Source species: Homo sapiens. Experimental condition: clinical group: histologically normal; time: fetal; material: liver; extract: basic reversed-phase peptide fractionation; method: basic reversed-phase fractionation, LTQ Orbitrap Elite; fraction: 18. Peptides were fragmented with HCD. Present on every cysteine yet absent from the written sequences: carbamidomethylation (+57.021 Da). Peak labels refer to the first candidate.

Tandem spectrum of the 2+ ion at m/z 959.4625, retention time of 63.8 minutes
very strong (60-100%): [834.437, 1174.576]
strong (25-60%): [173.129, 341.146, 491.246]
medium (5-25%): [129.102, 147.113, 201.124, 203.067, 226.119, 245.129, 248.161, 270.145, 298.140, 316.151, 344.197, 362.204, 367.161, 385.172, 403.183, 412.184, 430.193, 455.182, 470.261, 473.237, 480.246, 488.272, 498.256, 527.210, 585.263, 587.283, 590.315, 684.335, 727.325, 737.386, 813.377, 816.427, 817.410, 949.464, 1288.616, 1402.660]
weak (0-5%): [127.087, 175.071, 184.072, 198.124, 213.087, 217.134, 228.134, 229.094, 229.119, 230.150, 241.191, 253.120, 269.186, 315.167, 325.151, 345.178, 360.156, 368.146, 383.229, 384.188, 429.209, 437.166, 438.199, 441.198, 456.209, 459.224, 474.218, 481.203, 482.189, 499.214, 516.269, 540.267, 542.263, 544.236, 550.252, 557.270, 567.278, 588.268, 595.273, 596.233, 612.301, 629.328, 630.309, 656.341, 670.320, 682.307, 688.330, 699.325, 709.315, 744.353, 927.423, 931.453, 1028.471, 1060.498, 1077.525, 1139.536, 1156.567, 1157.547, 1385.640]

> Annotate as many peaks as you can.
y7	834.44
y10	1174.58
a2	173.13
y4	491.25
internal PQD	341.15
b4-H2O	385.17
y8	949.46
y4-H2O	473.24
b3	316.15
y3	362.20
b2	201.12
b3-H2O	298.14
y5	590.32
b4	403.18
y1-H2O	129.10
internal PQDPFV	684.34
y2	248.16
y7-H2O	816.43
y11	1288.62
internal PF	245.13
y12	1402.66
internal PQ	226.12
y3-H2O	344.20
y7-NH3	817.41
internal DS	203.07
a5	488.27
internal PQDPF	585.26
b5-H2O	498.26
y1	147.11
internal PFVEN	587.28
internal DSLN	430.19
b7-NH3	727.33
y6	737.39
internal SLN	315.17
y10-NH3	1157.55
internal LN	228.13
b6	630.31
internal DPF	360.16
y10-H2O	1156.57
internal NN	229.09
y3-NH3	345.18
internal PFVENT	688.33
b7	744.35
internal DPFV	459.22
b6-H2O	612.30
internal PF-CO	217.13
y9	1077.53
b5	516.27
internal ID	229.12
internal DP	213.09
y2-H2O	230.15
internal SLNN	429.21
internal DS-CO	175.07
internal PQDP	438.20
y4-NH3	474.22
y12-NH3	1385.64
y8-H2O	931.45
internal PQ-CO	198.12
y9-NH3	1060.50

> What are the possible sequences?
SIDSLNNPQDPFVENTK (0.99)

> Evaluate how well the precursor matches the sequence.
m/z (calc) = 959.4631; error = -0.6 ppm.

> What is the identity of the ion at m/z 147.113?
m/z 147.113 is y1: the last residue (K), charge 1+.

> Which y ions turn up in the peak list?
y1, y2, y3, y4, y5, y6, y7, y8, y9, y10, y11 and y12.